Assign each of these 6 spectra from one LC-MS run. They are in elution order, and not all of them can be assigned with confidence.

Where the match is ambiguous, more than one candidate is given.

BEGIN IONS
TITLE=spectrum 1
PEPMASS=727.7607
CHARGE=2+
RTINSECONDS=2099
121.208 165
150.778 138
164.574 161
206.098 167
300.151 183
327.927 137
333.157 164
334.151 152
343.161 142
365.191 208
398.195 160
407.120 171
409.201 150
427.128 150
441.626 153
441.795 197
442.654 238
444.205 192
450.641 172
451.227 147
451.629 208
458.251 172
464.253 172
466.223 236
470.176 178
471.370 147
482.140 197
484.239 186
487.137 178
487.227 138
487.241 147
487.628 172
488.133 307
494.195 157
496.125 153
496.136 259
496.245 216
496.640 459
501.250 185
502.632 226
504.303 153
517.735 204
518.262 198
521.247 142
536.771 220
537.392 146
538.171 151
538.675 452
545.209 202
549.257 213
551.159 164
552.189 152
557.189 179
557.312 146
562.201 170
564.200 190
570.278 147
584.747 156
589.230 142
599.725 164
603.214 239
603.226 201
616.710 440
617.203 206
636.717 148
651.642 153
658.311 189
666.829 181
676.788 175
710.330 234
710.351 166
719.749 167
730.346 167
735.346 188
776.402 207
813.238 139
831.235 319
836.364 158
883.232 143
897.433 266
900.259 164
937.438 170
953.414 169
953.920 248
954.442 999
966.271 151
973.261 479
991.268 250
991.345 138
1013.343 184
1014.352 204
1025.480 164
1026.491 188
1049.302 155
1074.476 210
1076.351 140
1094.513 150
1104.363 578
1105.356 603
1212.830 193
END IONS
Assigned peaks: 464.253 [y4], 831.235 [b6], 991.268 [b7 +C(cam)], 496.136 [b7++], 1104.363 [b8 +L], 616.710 [b9++ +Q], 333.157 [y3-H2O], 538.171 [b4-H2O], 813.238 [b6-H2O], 407.120 [b6-H2O++], 973.261 [b7-H2O], 487.137 [b7-H2O++], 636.717 [b10-NH3++]
Putative peptide: EC(cam)EHC(cam)DC(cam)LQGF
Confidence: 0.40
Observed mass: 1453.507 Da

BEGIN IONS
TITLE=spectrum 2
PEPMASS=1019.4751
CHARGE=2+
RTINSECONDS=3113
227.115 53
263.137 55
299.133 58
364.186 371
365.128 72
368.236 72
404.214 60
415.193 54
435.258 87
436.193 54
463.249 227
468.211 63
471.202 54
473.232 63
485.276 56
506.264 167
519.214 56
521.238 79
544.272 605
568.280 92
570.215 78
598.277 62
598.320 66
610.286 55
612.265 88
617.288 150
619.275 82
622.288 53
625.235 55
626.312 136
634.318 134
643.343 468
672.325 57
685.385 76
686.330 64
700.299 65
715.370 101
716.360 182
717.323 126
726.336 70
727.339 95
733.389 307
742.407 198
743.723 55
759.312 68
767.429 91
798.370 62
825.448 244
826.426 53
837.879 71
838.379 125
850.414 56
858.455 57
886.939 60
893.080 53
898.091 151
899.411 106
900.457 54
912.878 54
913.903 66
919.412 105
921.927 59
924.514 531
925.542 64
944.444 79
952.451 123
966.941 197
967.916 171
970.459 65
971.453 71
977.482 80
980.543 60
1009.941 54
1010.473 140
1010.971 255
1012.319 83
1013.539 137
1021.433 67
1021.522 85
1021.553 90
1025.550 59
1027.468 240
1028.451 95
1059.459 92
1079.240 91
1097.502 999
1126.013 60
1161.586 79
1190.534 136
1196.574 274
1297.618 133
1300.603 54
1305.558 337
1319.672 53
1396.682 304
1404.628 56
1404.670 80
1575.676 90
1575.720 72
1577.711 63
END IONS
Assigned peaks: 227.115 [y2 +AH], 598.277 [y5 +ELE], 727.339 [y6 +E], 798.370 [y7 +A], 899.411 [y8 +T], 970.459 [y9 +A], 1027.468 [y10 +G], 1190.534 [y11 +Y], 1305.558 [y12 +D], 1404.628 [y13 +V], 1575.676 [y15 +GN], 837.879 [y16++ +V], 919.412 [y17++ +Y], 364.186 [b3 +SIY], 463.249 [b4 +V], 634.318 [b6 +GN], 733.389 [b7 +V], 952.451 [y9-H2O], 966.941 [y18-H2O++], 617.288 [b6-NH3], 715.370 [b7-H2O], 716.360 [b7-NH3], 435.258 [a4], 1010.473 [precursor-H2O++], 1010.971 [precursor-NH3++], 838.379 [y16++ isotope]
Putative peptide: SIYVGNVDYGATAEELEAH
Confidence: 0.99
Modifications: none
Precursor error: +1.4 ppm
Observed mass: 2036.936 Da
Cleavage: one end was not made by the enzyme
Residues the ladder does not order: S1-I2, G5-N6, E15-E17, A18-H19

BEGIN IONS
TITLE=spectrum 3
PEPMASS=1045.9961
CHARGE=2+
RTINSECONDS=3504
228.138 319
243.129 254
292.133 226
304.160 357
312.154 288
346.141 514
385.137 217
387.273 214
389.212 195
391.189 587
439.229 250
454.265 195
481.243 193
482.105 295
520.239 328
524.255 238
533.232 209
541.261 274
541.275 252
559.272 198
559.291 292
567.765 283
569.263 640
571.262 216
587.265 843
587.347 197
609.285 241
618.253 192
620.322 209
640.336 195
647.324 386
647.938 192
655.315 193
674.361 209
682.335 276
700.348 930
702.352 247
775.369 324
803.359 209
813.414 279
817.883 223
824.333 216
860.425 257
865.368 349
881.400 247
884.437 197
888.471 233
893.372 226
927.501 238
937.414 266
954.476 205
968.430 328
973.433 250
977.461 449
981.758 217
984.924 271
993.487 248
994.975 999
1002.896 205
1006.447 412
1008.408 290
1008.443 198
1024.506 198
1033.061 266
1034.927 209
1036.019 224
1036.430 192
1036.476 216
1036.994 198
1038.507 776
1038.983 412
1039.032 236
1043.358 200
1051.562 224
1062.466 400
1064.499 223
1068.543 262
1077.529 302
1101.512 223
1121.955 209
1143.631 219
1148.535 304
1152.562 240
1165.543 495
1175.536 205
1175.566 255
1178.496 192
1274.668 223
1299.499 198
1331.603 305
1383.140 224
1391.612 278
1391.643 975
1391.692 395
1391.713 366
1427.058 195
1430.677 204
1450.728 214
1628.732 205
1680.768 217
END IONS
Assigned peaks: 304.160 [y2 +ER], 391.189 [y3 +S], 520.239 [y4 +E], 1062.466 [y8], 1175.566 [y9 +L], 1391.643 [y11 +SE], 243.129 [b2 +EL], 587.265 [b5 +ESQ], 700.348 [b6 +I], 569.263 [b5-H2O], 682.335 [b6-H2O], 559.272 [a5], 1036.994 [precursor-H2O++]
Putative peptide: ELESQISELQE(cam)DLESER
Confidence: 0.35
Not ruled out: ELESQISELQED(cam)LESER (0.25)
Same sequence; the site is what is uncertain.
Observed mass: 2089.978 Da

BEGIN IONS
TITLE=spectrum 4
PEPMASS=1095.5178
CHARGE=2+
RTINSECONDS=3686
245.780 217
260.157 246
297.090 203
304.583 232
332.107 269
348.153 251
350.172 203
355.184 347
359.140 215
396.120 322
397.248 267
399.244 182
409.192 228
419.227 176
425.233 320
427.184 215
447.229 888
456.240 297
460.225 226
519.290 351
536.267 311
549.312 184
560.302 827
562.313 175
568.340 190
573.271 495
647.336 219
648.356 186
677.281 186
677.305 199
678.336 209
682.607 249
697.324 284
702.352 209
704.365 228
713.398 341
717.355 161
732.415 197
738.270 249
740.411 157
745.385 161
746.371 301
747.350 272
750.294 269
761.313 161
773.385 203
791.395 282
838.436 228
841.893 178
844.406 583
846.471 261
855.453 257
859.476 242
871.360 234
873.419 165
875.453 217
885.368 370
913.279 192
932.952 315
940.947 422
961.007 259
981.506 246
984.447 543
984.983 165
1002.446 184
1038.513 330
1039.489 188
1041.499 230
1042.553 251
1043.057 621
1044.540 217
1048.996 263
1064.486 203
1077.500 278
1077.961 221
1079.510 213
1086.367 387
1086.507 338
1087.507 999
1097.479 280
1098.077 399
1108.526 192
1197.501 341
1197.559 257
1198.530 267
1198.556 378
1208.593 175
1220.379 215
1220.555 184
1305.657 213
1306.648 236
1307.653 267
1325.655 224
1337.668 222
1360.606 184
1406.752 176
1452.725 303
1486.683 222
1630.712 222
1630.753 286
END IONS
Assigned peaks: 885.368 [y7], 984.447 [y8 +V], 1197.559 [y10 +NV], 1486.683 [y13 +SAM], 1630.712 [y15 +SG], 348.153 [b3 +PSY], 447.229 [b4 +V], 560.302 [b5 +L], 647.336 [b6 +S], 704.365 [b7 +G], 791.395 [b8 +S], 1305.657 [b13], 1452.725 [b14 +F], 773.385 [b8-H2O], 844.406 [b9-H2O], 1086.507 [precursor-H2O++], 332.107 [internal SED], 350.172 [internal SYV], 1198.556 [y10 isotope]
Putative peptide: PSYVLSGSAMNVVFSEDEMK
Confidence: 0.99
Modifications: none
Precursor error: +8.7 ppm
Protein: Carbamoyl-phosphate synthase [ammonia], mitochondrial (CPS1, P31327)
Observed mass: 2189.021 Da
Residues the ladder does not order: P1-Y3, A9-M10, N11-V12, S15-K20

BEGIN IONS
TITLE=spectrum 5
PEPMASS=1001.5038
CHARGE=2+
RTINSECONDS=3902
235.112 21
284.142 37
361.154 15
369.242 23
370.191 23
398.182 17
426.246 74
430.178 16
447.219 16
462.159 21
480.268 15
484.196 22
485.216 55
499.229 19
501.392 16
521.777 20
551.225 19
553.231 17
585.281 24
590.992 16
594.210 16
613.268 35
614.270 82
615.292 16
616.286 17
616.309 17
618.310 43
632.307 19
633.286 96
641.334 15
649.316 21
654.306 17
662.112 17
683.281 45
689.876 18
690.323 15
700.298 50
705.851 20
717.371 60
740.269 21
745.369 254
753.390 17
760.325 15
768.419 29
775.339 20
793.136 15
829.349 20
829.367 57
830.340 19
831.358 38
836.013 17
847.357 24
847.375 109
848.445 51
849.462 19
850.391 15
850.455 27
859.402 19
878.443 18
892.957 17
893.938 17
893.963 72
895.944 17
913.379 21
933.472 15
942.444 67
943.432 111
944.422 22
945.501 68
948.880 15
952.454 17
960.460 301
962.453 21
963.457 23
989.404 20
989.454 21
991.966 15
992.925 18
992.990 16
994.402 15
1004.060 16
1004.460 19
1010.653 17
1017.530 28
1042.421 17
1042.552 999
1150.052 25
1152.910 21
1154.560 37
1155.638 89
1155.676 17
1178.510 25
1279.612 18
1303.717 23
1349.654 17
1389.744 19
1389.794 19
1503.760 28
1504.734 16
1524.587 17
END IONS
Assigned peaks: 426.246 [y4], 848.445 [y8], 945.501 [y9 +P], 1042.552 [y10 +P], 521.777 [y10++], 1155.638 [y11 +L], 1389.744 [y13 +SF], 1503.760 [y14 +N], 893.963 [y16++ +PW], 499.229 [b4], 613.268 [b5 +N], 700.298 [b6 +S], 847.375 [b7 +F], 960.460 [b8 +L], 1154.560 [b10 +PP], 683.281 [b6-NH3], 829.367 [b7-H2O], 830.340 [b7-NH3], 942.444 [b8-H2O], 943.432 [b8-NH3], 585.281 [a5], 992.990 [precursor-NH3++], 284.142 [internal PW], 398.182 [internal PWN], 485.216 [internal PWNS], 745.369 [internal PWNSFL]
Putative peptide: (cam)-SAPWNSFLPPPPPMPGPR
Confidence: 0.65
Observed mass: 2000.993 Da

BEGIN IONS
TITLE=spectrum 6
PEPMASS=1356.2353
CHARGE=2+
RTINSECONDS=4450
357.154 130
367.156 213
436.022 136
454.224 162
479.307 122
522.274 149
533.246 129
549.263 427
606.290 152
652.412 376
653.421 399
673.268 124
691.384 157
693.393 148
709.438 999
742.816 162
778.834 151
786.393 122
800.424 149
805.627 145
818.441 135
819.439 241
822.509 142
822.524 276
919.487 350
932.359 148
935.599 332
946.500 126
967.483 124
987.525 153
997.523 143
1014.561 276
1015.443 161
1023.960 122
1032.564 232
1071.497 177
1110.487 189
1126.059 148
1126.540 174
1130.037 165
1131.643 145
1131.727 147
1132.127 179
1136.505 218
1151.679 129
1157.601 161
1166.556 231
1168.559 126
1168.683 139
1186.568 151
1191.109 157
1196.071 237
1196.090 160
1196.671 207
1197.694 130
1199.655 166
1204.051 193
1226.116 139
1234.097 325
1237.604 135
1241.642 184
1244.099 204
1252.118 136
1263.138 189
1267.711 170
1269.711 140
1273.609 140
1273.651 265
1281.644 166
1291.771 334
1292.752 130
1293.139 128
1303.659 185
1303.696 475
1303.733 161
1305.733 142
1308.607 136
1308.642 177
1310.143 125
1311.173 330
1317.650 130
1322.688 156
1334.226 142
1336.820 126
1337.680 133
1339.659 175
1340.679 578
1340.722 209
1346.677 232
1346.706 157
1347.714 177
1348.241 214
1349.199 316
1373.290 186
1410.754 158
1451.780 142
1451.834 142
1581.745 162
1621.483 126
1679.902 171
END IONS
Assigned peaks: 652.412 [y6], 709.438 [y7 +G], 822.524 [y8 +L], 935.599 [y9 +L], 1131.727 [y11 +PV], 1291.771 [y12 +C(cam)], 1451.780 [y13 +C(cam)], 1679.902 [y15 +VE], 549.263 [b5], 606.290 [b6 +G], 818.441 [b8 +LV], 919.487 [b9 +T], 1032.564 [b10 +I], 1131.643 [b11 +V], 800.424 [b8-H2O], 1014.561 [b10-H2O], 1347.714 [precursor-NH3++]
Putative peptide: (cam)-FSSAVGLVTIVEC(cam)C(cam)PVLLGPPLLGR
Confidence: 0.70
Observed mass: 2710.456 Da

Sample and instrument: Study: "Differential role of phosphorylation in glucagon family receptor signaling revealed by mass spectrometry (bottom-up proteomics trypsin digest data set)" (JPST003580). Species sampled: Homo sapiens. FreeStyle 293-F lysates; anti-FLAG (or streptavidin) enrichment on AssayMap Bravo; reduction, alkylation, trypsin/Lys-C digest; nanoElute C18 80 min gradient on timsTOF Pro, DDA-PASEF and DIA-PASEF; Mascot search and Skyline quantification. The sample: strain: FreeStyle 293-F; material: cells; treatment: vehicle (DMSO); time: 10 min. The sample was digested using trypsin.